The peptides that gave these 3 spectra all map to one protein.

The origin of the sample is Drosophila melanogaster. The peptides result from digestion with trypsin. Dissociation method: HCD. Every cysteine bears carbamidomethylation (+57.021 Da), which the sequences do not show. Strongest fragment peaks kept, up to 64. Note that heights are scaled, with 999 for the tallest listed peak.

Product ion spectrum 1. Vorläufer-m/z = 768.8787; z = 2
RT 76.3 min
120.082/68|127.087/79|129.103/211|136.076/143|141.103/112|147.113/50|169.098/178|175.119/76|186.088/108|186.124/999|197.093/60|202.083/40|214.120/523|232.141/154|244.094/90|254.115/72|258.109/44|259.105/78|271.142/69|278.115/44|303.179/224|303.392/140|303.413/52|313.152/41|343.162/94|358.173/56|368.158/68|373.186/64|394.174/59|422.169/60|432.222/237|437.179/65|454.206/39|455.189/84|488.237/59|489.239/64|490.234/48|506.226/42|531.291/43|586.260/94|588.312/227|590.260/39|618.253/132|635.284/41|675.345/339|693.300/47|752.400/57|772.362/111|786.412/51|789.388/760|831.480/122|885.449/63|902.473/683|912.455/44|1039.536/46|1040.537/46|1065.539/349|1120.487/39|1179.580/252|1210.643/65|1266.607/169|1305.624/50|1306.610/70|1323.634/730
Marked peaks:
mz,ion
175.119,y1
232.141,y2
303.179,y3
432.222,y4
531.291,y5
588.312,y6
675.345,y7
789.388,y8
902.473,y9
1065.539,y10
1179.580,y11
1266.607,y12
1323.634,y13
214.120,b2
271.142,b3
358.173,b4
635.284,b6
1305.624,b13
772.362,y8-NH3
885.449,y9-NH3
1306.610,y13-NH3
197.093,b2-NH3
254.115,b3-NH3
454.206,b5-H2O
455.189,b5-NH3
618.253,b6-NH3
186.124,a2
202.083,int(SN)
258.109,int(EAG)
259.105,int(GSN)
278.115,int(NY)
422.169,int(GSNY)
136.076,imm. Y
Suggested sequence: NVGSNYLNSGVEAGR
Match probability: 99%

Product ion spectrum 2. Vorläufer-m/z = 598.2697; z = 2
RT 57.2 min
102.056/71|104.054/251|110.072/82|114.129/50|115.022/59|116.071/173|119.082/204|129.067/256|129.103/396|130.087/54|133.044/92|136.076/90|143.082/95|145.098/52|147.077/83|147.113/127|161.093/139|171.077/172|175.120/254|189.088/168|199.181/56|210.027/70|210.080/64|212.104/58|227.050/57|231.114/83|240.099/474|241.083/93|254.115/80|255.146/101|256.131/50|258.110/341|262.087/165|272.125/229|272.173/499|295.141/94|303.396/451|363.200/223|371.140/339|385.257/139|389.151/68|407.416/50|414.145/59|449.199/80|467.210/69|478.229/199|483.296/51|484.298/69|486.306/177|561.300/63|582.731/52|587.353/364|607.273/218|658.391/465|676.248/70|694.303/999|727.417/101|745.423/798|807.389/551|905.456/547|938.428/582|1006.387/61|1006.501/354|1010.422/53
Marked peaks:
mz,ion
175.120,y1
363.200,y3
478.229,y4
607.273,y5
694.303,y6
807.389,y7
938.428,y8
258.110,b2
389.151,b3
240.099,b2-H2O
241.083,b2-NH3
371.140,b3-H2O
102.056,a1
104.054,imm. M
Suggested sequence: EQMLSEDTSR
Match probability: 99%

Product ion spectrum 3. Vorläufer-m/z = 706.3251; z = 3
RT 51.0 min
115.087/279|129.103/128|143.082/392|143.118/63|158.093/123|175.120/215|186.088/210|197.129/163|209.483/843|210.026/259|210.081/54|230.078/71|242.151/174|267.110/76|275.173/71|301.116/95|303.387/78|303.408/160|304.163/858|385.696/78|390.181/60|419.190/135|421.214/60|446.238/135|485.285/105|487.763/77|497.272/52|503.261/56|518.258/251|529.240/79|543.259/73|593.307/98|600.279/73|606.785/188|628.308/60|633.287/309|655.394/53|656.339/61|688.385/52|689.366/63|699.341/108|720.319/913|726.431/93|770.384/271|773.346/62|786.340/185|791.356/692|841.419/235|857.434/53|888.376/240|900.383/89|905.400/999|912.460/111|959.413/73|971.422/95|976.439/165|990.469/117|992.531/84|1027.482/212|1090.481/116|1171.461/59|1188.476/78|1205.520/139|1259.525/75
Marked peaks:
mz,ion
175.120,y1
304.163,y2
419.190,y3
518.258,y4
633.287,y5
720.319,y6
791.356,y7
905.400,y8
976.439,y9
1090.481,y10
1205.520,y11
143.082,b2
242.151,b3
656.339,b7
770.384,b8
385.696,b8²⁺
841.419,b9
421.214,b9²⁺
912.460,b10
1027.482,b11
606.785,b13²⁺
158.093,y1-NH3
773.346,y7-H2O
888.376,y8-NH3
959.413,y9-NH3
1188.476,y11-NH3
1259.525,y12-NH3
115.087,a2
186.088,int(NA)
230.078,int(DN)
301.116,int(ADN)
Suggested sequence: AAVGDKNNAADNANASDVDER
Match probability: 99%

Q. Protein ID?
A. LP04613p (Dmel\CG10877, Q9VDL4).

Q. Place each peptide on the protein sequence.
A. AAVGDKNNAADNANASDVDER (26-46), NVGSNYLNSGVEAGR (254-268), EQMLSEDTSR (335-344).

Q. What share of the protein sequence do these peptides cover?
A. Out of 441 residues, 46; that is 10%.